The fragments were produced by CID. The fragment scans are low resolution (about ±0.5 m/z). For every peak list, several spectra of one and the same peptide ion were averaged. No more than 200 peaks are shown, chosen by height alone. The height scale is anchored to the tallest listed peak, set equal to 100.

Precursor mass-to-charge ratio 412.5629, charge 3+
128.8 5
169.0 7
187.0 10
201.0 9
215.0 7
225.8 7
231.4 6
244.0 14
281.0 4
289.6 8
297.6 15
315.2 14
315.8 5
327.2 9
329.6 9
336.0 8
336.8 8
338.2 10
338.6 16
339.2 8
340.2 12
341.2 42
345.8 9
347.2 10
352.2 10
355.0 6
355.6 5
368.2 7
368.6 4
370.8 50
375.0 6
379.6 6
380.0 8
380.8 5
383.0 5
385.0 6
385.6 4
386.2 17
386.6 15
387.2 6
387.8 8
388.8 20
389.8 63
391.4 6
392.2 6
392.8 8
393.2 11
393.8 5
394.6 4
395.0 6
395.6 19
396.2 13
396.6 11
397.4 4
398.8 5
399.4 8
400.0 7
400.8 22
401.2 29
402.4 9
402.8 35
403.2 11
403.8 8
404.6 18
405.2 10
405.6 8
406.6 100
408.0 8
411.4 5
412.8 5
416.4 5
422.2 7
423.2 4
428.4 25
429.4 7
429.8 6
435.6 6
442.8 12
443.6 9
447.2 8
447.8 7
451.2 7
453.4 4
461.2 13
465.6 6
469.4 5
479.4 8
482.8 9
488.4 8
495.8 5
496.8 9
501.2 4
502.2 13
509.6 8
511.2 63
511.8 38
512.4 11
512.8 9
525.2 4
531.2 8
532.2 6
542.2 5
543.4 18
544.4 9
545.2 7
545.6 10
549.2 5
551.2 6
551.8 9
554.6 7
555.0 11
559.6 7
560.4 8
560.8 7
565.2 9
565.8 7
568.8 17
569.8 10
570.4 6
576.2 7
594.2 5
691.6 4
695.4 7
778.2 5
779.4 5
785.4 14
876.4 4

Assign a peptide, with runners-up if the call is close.
* VDHVNKDIAPK | 0.99

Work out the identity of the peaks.
y2 244.0 | y3 315.2 | y9+++ 341.2 | b6++ 347.2 | b3 352.2 | y7++ 393.2 | b7++ 404.6 | parent-H2O+++ 406.6 | y4 428.4 | y4 13C 429.4 | y8++ 442.8 | b4 451.2 | b8++ 461.2 | b9++ 496.8 | y9++ 511.2 | y5 543.4 | b10++ 545.6 | b5 565.2 | y10++ 568.8 | y7 785.4

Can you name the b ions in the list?
b3, b4, b5, b6, b7, b8, b9 and b10.

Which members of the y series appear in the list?
y2, y3, y4, y5, y7, y8, y9 and y10.